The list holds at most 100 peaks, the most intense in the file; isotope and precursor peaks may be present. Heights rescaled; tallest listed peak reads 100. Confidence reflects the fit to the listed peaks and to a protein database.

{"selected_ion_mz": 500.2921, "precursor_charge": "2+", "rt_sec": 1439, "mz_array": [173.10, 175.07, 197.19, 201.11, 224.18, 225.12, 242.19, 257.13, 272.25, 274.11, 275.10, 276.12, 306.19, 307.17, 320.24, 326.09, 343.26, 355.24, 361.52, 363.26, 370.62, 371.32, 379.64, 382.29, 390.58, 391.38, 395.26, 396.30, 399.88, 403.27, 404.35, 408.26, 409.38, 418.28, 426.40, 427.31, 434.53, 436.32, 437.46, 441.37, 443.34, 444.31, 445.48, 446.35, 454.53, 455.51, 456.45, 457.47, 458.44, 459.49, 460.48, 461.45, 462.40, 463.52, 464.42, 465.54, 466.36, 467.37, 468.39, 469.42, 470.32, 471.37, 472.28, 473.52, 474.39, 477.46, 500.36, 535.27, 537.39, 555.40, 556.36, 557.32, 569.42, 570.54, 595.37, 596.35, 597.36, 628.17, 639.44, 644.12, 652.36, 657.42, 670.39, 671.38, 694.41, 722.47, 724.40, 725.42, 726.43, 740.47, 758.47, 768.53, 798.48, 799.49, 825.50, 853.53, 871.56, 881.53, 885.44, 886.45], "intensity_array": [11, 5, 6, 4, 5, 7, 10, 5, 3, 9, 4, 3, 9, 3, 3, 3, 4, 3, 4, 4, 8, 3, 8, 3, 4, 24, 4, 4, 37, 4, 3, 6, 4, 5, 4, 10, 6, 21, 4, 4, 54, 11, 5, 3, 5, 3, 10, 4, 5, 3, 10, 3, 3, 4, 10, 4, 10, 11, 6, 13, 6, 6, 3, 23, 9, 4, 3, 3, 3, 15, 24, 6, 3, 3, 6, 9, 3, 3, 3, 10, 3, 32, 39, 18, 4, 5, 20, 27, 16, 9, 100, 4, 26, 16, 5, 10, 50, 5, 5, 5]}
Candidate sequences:
  KLTTLHMR | firm
Mods: none | Chemical formula: C43H78N14O11S | Error: +0.1 ppm | Share of listed intensity explained: 36% | Bond coverage: 7 of 7 | Precursor neutral mass: 998.570 Da | Stretches of unproven order: none
Matched peaks: b2-H2O+ 224.18 | b2-NH3+ 225.12 | b2+ 242.19 | y2+ 306.19 | b3+ 343.26 | b4-NH3+ 427.31 | y7++ 436.32 | y3+ 443.34 | y4+ 556.36 | y5-H2O+ 639.44 | y5+ 657.42 | b6+ 694.41 | y6-H2O+ 740.47 | y6+ 758.47 | b7+ 825.50 | y7-H2O+ 853.53 | y7+ 871.56

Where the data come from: Species in the dataset: Mus musculus and Rattus norvegicus. Sample conditions: material: brain membrane fraction; treatment: affinity purification with anti-NRX1-3; method: Orbitrap Elite, CID top10. Proteolysis was carried out with trypsin. Fragment masses are of low resolution, good to about 0.5 m/z.